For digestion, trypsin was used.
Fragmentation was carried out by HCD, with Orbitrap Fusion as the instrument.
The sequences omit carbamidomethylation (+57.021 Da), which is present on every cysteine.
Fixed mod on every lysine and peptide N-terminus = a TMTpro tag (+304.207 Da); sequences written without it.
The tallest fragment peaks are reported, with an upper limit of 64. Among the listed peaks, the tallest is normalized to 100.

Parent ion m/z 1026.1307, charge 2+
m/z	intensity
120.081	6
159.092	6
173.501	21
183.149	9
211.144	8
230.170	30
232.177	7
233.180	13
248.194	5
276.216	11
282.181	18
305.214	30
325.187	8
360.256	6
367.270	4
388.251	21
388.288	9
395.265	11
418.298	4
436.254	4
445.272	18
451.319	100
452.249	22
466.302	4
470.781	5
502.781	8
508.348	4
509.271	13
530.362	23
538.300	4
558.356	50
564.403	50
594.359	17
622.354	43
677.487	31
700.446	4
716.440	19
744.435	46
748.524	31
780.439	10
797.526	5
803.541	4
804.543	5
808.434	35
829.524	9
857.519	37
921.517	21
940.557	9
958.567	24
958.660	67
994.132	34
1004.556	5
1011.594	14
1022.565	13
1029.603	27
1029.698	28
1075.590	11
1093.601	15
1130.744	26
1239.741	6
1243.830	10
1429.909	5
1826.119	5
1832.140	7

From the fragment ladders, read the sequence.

Precursor m/z 1026.1307 at 2+ works out to 2050.247 Da neutral mass.

Start at 19.018 (water plus a proton) and follow the y series from the C-terminus:
y1 451.319: +432.301 = K(+304.21)
y2 564.403: +113.084 = L/I
y3 677.487: +113.084 = L/I
y4 748.524: +71.037 = A
y6 958.660: +210.136 = a gap that fits L/I + P (order open)
y7 1029.698: +71.038 = A
y8 1130.744: +101.046 = T
y9 1243.830: +113.086 = L/I
y10 1429.909: +186.079 = W
From: last y ion; to: whole peptide (MH+); difference: 621.35 = a gap that fits M + W, after taking off the terminal +304.21 (order open)

The b ladder begins at 1.007 (a proton) and is read from the N-terminus:
b1 452.249: +451.242 = M(+15.99) with the terminal +304.21
b2 509.271: +57.022 = G
b3 622.354: +113.083 = L/I
b4 808.434: +186.080 = W
b5 921.517: +113.083 = L/I
b6 1022.565: +101.048 = T
b7 1093.601: +71.036 = A

Result: M(ox)GLWLTA<gap 210.136>ALLK, incomplete where a mass is shown. Read L as L or I.

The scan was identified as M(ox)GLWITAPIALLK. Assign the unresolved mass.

PI accounts for the 210.136 gap (calc. 210.137).
The whole peptide comes to 2050.251 Da, against 2050.247 measured.

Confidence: 99%
Assignments: 451.319 -> y1, 564.403 -> y2, 677.487 -> y3, 748.524 -> y4, 958.660 -> y6, 1029.698 -> y7, 1130.744 -> y8, 1243.830 -> y9, 1429.909 -> y10, 452.249 -> b1, 509.271 -> b2, 622.354 -> b3, 808.434 -> b4, 921.517 -> b5, 1022.565 -> b6, 1093.601 -> b7, 445.272 -> b2-CH4SO, 558.356 -> b3-CH4SO, 744.435 -> b4-CH4SO, 857.519 -> b5-CH4SO, 958.567 -> b6-CH4SO, 1004.556 -> b6-H2O, 1029.603 -> b7-CH4SO, 1075.590 -> b7-H2O, 1239.741 -> b9-CH4SO, 594.359 -> a3, 780.439 -> a4, 994.132 -> parent-CH4SO^2+, 183.149 -> int(PI-CO), 211.144 -> int(PI), 282.181 -> int(API), 395.265 -> int(PIAL), 508.348 -> int(PIALL), 159.092 -> imm. W, 305.214 -> cleaved tag